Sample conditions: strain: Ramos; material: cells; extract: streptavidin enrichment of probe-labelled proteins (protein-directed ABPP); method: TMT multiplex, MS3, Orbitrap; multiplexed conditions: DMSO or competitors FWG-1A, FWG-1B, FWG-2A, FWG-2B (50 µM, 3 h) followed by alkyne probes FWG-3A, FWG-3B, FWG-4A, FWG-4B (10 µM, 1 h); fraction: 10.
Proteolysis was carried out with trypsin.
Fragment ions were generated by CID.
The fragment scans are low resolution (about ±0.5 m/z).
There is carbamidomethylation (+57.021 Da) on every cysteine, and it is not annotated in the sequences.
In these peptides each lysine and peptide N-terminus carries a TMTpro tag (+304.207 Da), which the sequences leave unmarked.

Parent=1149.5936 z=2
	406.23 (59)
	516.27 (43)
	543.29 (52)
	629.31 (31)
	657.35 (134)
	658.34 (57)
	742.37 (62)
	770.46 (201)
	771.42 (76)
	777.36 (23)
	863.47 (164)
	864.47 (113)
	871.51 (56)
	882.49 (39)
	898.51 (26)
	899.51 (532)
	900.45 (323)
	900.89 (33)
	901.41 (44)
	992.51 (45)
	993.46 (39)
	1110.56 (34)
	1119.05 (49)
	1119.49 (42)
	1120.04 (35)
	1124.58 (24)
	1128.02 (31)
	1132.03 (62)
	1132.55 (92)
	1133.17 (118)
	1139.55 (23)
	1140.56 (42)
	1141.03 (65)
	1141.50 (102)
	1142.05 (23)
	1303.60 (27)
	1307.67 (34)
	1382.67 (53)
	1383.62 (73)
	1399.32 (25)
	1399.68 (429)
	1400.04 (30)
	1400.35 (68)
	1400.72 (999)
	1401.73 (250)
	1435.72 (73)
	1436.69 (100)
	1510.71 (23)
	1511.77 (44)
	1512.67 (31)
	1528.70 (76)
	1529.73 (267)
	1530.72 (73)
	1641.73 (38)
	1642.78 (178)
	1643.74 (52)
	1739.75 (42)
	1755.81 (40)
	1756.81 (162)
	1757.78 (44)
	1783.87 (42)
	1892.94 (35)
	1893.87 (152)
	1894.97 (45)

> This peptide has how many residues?
Number of residues: 16.

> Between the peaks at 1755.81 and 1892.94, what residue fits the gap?
The peaks are 137.13 apart, matching histidine (H) with residue mass 137.06.

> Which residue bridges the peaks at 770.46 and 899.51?
The two peaks differ by 129.05; this matches glutamate (E), residue mass 129.04.

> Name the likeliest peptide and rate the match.
THNLEPYFESFINNLR
Probability correct: 99%

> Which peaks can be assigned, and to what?
406.23 -> b1 | 516.27 -> y4 | 543.29 -> b2 | 657.35 -> b3 | 658.34 -> b3 isotope | 742.37 -> a4 | 770.46 -> b4 | 771.42 -> b4 isotope | 863.47 -> y7 | 864.47 -> y7 isotope | 871.51 -> a5 | 882.49 -> b5-NH3 | 899.51 -> b5 | 900.45 -> b5 isotope | 992.51 -> y8 | 1139.55 -> y9 | 1140.56 -> parent-H2O++ | 1141.50 -> b7-H2O | 1382.67 -> y11-NH3 | 1399.68 -> y11 | 1435.72 -> b9 | 1510.71 -> y12-H2O | 1511.77 -> y12-NH3 | 1512.67 -> y12-NH3 isotope | 1528.70 -> y12 | 1755.81 -> y14 | 1892.94 -> y15

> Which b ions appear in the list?
b1, b2, b3, b4, b5 and b9.

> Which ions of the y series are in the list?
y4, y7, y8, y9, y11, y12, y14 and y15.